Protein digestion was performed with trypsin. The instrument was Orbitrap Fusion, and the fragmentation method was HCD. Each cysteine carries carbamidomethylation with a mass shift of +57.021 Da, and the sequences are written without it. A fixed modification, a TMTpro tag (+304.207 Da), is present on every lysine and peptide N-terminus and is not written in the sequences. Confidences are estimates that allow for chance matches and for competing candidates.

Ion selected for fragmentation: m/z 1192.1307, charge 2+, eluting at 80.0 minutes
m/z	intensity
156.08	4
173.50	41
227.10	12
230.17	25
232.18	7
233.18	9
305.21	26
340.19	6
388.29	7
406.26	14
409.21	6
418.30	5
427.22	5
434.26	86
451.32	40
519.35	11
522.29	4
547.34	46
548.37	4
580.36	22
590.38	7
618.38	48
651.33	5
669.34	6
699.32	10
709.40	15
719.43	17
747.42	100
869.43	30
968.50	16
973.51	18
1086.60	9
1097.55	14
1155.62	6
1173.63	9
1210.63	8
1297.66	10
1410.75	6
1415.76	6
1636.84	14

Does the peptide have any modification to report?
None.

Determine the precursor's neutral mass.
First m/z − 1.00728, then × 2: 2382.247 Da.

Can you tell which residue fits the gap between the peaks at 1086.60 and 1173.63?
The residue mass of serine (S) is 87.03, which matches the gap of 87.03.

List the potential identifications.
  EIAEPELSIEVCEEK	99%

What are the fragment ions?
- int(EP), 227.10
- whole tag, 305.21
- int(PEL), 340.19
- a1, 406.26
- int(PELS), 427.22
- b1, 434.26
- y1, 451.32
- a2, 519.35
- b2, 547.34
- y2, 580.36
- a3, 590.38
- b3, 618.38
- int(PELSIE), 669.34
- y3, 709.40
- a4, 719.43
- b4, 747.42
- y4, 869.43
- y5, 968.50
- b6, 973.51
- b7, 1086.60
- y6, 1097.55
- b8-H2O, 1155.62
- b8, 1173.63
- y7, 1210.63
- y8, 1297.66
- y9, 1410.75
- b10, 1415.76
- y11, 1636.84

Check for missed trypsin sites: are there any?
It has none.

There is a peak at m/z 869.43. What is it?
That's y4 at m/z 869.43, in other words the last 4 residues (CEEK), charge 1+.